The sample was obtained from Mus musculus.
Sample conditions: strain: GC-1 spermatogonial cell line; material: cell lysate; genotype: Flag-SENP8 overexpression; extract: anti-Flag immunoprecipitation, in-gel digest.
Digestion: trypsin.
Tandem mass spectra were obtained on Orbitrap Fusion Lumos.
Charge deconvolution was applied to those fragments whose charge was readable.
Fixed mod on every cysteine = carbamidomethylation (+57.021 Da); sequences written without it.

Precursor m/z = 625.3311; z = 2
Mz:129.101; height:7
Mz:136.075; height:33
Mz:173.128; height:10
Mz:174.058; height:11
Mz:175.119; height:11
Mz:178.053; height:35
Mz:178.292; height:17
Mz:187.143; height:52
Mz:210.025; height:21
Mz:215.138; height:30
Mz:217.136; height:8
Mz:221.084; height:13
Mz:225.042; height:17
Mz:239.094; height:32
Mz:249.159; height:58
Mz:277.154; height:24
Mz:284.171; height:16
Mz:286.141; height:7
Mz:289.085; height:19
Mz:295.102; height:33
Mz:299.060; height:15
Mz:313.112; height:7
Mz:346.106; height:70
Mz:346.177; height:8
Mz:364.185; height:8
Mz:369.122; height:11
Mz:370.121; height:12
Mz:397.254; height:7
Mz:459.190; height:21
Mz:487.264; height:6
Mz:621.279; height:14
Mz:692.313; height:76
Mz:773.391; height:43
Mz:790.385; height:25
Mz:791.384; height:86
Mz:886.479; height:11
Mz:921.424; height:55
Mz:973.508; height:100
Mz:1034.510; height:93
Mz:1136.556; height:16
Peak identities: 284.171: y2 +HK, 397.254: y3 +I, 773.391: y6 +FND, 886.479: y7 +L, 973.508: y8 +S, 277.154: b2 +LY, 364.185: b3 +S, 129.101: y1-H2O, 346.177: b3-H2O, 249.159: a2, 136.075: imm. Y
Proposed sequence: LYSLFNDIHK (prob. 0.99)
Calculated monoisotopic mass: 1248.6503 Da
Mass error: -2.1 ppm
Bond coverage: 5 of 9
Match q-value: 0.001
Protein: CCN family member 1 (Ccn1, P18406)
Location: 367-376
Protein's organism: Mus musculus
Measured neutral mass: 1248.648 Da
Order not fixed by the main ion series: L1-Y2, F5-D7, H9-K10